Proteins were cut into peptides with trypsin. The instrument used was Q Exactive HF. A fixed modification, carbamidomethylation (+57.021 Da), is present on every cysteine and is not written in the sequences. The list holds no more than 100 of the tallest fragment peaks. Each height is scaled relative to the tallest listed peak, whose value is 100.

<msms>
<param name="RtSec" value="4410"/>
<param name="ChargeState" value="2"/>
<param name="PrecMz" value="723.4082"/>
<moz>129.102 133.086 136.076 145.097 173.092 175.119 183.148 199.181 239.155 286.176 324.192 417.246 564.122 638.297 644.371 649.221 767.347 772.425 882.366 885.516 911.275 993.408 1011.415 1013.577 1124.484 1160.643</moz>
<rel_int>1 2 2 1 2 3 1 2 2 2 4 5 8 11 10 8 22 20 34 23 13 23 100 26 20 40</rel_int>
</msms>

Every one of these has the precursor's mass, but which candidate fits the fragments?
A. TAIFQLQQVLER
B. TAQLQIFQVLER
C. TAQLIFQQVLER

Answer: A

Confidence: secure
Matched peaks: 1160.643 y9; 1013.577 y8; 885.516 y7; 772.425 y6; 644.371 y5; 417.246 y3; 175.119 y1; 286.176 b3; 173.092 b2; 145.097 a2